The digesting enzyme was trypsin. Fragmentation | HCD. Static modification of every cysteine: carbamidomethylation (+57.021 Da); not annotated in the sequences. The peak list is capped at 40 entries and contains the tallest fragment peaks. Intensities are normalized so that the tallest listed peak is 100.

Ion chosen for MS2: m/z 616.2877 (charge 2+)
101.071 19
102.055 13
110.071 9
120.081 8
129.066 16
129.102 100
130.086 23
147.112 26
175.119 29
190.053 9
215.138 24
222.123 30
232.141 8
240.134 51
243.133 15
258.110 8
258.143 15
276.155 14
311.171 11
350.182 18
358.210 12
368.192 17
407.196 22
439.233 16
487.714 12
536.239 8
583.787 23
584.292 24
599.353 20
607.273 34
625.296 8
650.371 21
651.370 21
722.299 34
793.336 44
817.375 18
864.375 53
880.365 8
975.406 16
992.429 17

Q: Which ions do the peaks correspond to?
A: 101.07 -> immonium Q; 102.06 -> immonium E; 129.10 -> y1-H2O; 130.09 -> y1-NH3; 147.11 -> y1; 222.12 -> b2-H2O; 240.13 -> b2; 258.11 -> internal-AAD; 258.14 -> y2-H2O; 276.16 -> y2; 350.18 -> b3-H2O; 368.19 -> b3; 407.20 -> y3; 439.23 -> b4; 487.71 -> y9-H2O 2+; 536.24 -> y4; 607.27 -> y5; 625.30 -> b6; 722.30 -> y6; 793.34 -> y7; 864.38 -> y8; 975.41 -> y9-NH3; 992.43 -> y9

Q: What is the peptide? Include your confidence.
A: [Gln->pyro-Glu]-QKQAADAEMEK
Posterior probability: 0.99
Competing matches: none

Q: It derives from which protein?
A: Plectin (PLEC, Q15149), residues 2296 to 2306.

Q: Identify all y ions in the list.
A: y1, y2, y3, y4, y5, y6, y7, y8 and y9.

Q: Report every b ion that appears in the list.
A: b2, b3, b4 and b6.

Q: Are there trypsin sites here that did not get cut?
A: Uncut after K2; total 1.